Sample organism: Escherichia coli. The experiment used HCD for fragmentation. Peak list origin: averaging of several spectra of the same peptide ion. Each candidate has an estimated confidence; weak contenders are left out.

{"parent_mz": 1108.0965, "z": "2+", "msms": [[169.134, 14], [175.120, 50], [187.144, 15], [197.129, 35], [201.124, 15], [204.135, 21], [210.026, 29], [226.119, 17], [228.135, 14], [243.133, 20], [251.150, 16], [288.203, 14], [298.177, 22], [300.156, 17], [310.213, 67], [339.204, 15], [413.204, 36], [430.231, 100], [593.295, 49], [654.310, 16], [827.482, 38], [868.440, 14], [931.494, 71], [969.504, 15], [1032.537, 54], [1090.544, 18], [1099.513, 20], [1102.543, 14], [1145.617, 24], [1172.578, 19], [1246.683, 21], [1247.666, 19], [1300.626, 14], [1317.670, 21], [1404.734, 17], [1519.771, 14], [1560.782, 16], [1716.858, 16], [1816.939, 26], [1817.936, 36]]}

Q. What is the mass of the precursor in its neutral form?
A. First m/z − 1.00728, then × 2: 2214.178 Da.

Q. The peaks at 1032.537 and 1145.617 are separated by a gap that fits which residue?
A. Observed difference: 113.080. Matching residue: leucine or isoleucine (L/I). Residue mass: 113.084.

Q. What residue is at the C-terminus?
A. The residue is lysine (K).

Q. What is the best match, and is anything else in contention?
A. LTLAPSLDSATITPQIYPEGK
Match confidence: 99%

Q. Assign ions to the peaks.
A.
- y4, 430.231
- y8, 931.494
- b3-H2O, 310.213
- y9, 1032.537
- y5, 593.295
- y4-NH3, 413.204
- y17 M+1, 1817.936
- b2-H2O, 197.129
- y17, 1816.939
- y10, 1145.617
- int(PSL), 298.177
- y11, 1246.683
- y2, 204.135
- y11 M+1, 1247.666
- int(PQ), 226.119
- y13, 1404.734
- int(PQI), 339.204
- a2, 187.144
- int(SL), 201.124
- y14, 1519.771

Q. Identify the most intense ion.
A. m/z 430.231 is assigned as y4, that is, the last 4 residues (PEGK), charge 1+.

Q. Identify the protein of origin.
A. ATP-dependent 6-phosphofructokinase isozyme 2 (pfkB, P06999), residues 7 to 27.